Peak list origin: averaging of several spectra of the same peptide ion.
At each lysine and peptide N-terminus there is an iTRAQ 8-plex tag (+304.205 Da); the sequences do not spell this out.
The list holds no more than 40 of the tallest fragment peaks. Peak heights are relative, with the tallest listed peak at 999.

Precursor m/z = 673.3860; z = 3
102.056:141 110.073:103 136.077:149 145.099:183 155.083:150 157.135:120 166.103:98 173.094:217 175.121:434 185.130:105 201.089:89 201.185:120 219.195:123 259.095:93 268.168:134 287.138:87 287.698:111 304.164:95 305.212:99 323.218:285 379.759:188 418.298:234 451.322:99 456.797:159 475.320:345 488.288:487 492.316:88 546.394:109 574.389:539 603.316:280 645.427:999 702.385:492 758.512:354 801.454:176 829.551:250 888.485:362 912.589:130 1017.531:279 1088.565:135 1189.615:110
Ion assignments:
m/z 175.12: y1
m/z 304.16: y2
m/z 488.29: y4
m/z 603.32: y5
m/z 702.39: y6
m/z 801.45: y7
m/z 888.49: y8
m/z 1017.53: y9
m/z 1088.57: y10
m/z 1189.62: y11
m/z 418.30: b1
m/z 475.32: b2
m/z 574.39: b3
m/z 645.43: b4
m/z 758.51: b5
m/z 829.55: b6
m/z 287.14: y2-NH3
m/z 912.59: b7-H2O
m/z 546.39: a3
m/z 145.10: AT-CO internal
m/z 155.08: AT-H2O internal
m/z 157.14: AL-CO internal
m/z 173.09: AT internal
m/z 185.13: AL internal
m/z 201.09: AE internal
m/z 102.06: imm(E)
m/z 305.21: intact tag
Peptide call: LGVALATAESVVDAIER (99%)
Mods: only the fixed ones
Calculated monoisotopic mass: 2017.1362 Da
Backbone bonds with an ion: 15 of 16
From protein: Formate-dependent phosphoribosylglycinamide formyltransferase (purT, P33221)
Residues: 364-380
Species: Escherichia coli

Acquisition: Material from Escherichia coli was analysed. The technique used to fragment the peptides was HCD.